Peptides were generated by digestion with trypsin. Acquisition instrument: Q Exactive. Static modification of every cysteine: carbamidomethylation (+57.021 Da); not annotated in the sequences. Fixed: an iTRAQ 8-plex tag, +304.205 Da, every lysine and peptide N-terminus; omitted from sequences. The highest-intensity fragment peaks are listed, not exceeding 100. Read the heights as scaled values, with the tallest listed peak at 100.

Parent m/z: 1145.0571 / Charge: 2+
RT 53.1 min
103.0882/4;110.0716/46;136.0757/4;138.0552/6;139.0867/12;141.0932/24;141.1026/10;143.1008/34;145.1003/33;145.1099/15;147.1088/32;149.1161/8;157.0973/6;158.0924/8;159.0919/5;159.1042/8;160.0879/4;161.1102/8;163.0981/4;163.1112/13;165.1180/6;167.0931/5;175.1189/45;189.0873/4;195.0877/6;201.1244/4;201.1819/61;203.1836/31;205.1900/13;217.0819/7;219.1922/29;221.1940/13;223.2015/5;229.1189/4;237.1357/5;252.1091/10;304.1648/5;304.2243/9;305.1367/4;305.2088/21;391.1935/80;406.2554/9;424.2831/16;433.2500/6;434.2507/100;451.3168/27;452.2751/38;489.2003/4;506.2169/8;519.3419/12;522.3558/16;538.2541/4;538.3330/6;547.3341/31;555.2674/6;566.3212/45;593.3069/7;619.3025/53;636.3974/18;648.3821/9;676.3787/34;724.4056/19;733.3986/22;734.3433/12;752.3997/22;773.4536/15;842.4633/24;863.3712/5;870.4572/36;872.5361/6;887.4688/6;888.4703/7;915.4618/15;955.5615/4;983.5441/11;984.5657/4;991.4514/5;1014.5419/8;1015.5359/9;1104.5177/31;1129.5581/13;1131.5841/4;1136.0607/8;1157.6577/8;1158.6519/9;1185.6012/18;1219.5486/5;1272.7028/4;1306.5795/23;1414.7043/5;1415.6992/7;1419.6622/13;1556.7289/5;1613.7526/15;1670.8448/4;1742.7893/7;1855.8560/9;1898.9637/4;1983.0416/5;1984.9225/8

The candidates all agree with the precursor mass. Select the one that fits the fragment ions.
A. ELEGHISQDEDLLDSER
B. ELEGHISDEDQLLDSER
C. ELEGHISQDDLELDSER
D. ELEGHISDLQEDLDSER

Option: D; peptide: ELEGHISDLQEDLDSER. Totals of matched b and y ions: 20 for A, 23 for B, 20 for C and 26 for D.

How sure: confident, 99%
Fragment annotation: 110.0716 is immonium H, 158.0924 is y1-NH3, 167.0931 is internal-GH-CO, 175.1189 is y1, 189.0873 is internal-SE-CO, 195.0877 is internal-GH, 201.1244 is internal-IS, 217.0819 is internal-SE, 229.1189 is internal-DL, 304.1648 is y2, 391.1935 is y3, 406.2554 is a1, 434.2507 is b1, 489.2003 is y4-NH3, 506.2169 is y4, 519.3419 is a2, 547.3341 is b2, 593.3069 is b8²⁺, 619.3025 is y5, 648.3821 is a3, 676.3787 is b3, 733.3986 is b4, 734.3433 is y6, 842.4633 is a5, 863.3712 is y7, 870.4572 is b5, 983.5441 is b6, 991.4514 is y8, 1104.5177 is y9, 1136.0607 is p-H2O²⁺, 1185.6012 is b8, 1219.5486 is y10, 1306.5795 is y11, 1419.6622 is y12, 1556.7289 is y13, 1613.7526 is y14, 1670.8448 is b12, 1742.7893 is y15, 1855.8560 is y16, 1898.9637 is b14
Likely co-fragmented peptide: FNWYVDGVEVHNAK/2 at m/z 1143.61, with 451.3168 is y1, 522.3558 is y2, 566.3212 is b2, 636.3974 is y3, 752.3997 is b3, 773.4536 is y4, 915.4618 is b4, 1014.5419 is b5, 1129.5581 is b6, 1157.6577 is y8, 1414.7043 is b9